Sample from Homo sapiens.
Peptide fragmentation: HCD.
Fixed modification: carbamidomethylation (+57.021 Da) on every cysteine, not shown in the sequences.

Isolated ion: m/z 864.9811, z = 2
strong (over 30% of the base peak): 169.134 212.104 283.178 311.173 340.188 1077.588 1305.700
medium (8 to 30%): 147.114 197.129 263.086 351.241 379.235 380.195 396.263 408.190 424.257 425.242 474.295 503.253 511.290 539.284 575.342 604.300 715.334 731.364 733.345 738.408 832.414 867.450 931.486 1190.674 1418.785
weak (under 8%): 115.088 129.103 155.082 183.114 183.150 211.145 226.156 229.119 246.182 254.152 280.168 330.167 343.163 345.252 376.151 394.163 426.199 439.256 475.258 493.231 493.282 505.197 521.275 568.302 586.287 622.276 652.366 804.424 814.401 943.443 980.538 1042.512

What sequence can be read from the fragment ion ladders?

Precursor m/z = 864.9811, charge = 2+, neutral mass = 1727.948 Da.

Take water plus a proton (19.018) as the start and read the y series from the C-terminus:
y1 147.114: +128.096 = K
y2 246.182: +99.068 = V
y3 345.252: +99.070 = V
y4 474.295: +129.043 = E
y5 575.342: +101.047 = T
y6 738.408: +163.066 = Y
y7 867.450: +129.042 = E
y8 980.538: +113.088 = L/I
y9 1077.588: +97.050 = P
y10 1190.674: +113.086 = L/I
y11 1305.700: +115.026 = D
y12 1418.785: +113.085 = L/I
Last y -> MH+ (whole peptide): 310.17 = a gap of unknown composition

From the N-terminus, the b series, with one proton (1.007) as its origin:
b? 212.104: +211.097 = a mass that would fit N + P
b? 311.173: +99.069 = V
b? 424.257: +113.084 = L/I
b? 539.284: +115.027 = D
b? 652.366: +113.082 = L/I

What the steps support is [211.097 Da]VLDLPLEYTEVVK; they leave the rest open. I and L are not distinguished.

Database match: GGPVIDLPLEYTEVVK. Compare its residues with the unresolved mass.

GGP weighs 211.096, for the gap of 211.097.
Calculated mass 1727.935 Da; observed 1727.948 Da.

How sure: 99%
Annotated peaks:
| m/z | ion |
|---|---|
| 129.103 | y1-H2O |
| 147.114 | y1 |
| 155.082 | int GP |
| 169.134 | int PV-CO |
| 183.150 | int LP-CO |
| 197.129 | int PV |
| 211.145 | int LP |
| 212.104 | b3 |
| 229.119 | int ID |
| 246.182 | y2 |
| 254.152 | int GPV |
| 283.178 | a4 |
| 311.173 | b4 |
| 330.167 | int TEV |
| 340.188 | int PLE |
| 345.252 | y3 |
| 376.151 | int EYT-H2O |
| 394.163 | int EYT |
| 396.263 | a5 |
| 424.257 | b5 |
| 425.242 | int PVID |
| 439.256 | int IDLP |
| 474.295 | y4 |
| 493.231 | int YTEV |
| 503.253 | int PLEY |
| 511.290 | a6 |
| 521.275 | b6-H2O |
| 539.284 | b6 |
| 575.342 | y5 |
| 604.300 | int PLEYT |
| 652.366 | b7 |
| 733.345 | int PLEYTE |
| 738.408 | y6 |
| 867.450 | y7 |
| 980.538 | y8 |
| 1077.588 | y9 |
| 1190.674 | y10 |
| 1305.700 | y11 |
| 1418.785 | y12 |